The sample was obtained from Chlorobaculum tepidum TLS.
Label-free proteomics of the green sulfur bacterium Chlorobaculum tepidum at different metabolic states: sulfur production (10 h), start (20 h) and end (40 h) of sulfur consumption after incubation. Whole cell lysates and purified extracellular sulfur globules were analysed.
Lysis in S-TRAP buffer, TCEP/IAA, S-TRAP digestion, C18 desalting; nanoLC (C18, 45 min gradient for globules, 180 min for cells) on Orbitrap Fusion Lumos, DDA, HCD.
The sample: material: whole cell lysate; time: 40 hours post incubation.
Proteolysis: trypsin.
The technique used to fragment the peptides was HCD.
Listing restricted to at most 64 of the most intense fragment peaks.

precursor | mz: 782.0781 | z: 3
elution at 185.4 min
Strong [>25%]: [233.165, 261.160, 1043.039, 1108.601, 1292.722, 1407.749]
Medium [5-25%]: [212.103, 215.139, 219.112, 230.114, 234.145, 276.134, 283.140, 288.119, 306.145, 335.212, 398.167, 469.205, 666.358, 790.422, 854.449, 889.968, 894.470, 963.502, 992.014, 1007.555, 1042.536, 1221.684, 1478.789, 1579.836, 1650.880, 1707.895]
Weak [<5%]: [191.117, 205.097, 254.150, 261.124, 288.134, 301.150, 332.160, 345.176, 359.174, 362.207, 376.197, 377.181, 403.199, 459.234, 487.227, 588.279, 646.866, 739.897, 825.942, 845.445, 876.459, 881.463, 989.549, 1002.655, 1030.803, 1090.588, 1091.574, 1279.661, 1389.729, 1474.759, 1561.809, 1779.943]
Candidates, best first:
1. FITGFAGATADALTLLDRFESK (99%)
PTMs: none
Molecular formula: C107H166N26O33
Calculated mass: 2343.2111 Da
Intensity explained: 88%
Cleavages seen: 16 of 21
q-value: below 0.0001
Organism: Chlorobaculum tepidum
Measured neutral mass: 2343.212 Da
Order not shown by the fragments: F1-I2, L16-D17, R18-E20, S21-K22
Annotated peaks:
y2: 234.145
y5: 666.358
y7: 894.470
y8: 1007.555
y9: 1108.601
y10: 1221.684
y11: 1292.722
y11^2: 646.866
y12: 1407.749
y13: 1478.789
y13^2: 739.897
y14: 1579.836
y14^2: 790.422
y15: 1650.880
y15^2: 825.942
y16: 1707.895
y16^2: 854.449
y17^2: 889.968
y18^2: 963.502
y19^2: 992.014
y20^2: 1042.536
b2: 261.160
b3: 362.207
y3-H2O: 345.176
y7-H2O: 876.459
y8-H2O: 989.549
y9-H2O: 1090.588
y9-NH3: 1091.574
y12-H2O: 1389.729
y16-H2O^2: 845.445
y17-NH3^2: 881.463
a2: 233.165
int. FA-CO: 191.117
int. GF: 205.097
int. GAT-H2O: 212.103
int. IT: 215.139
int. FA: 219.112
int. GAT: 230.114
int. GFA: 276.134
int. TAD: 288.119
int. TGF-H2O: 288.134
int. AGAT: 301.150
int. TGF: 306.145
int. TGFA: 377.181
y20^2 13C: 1043.039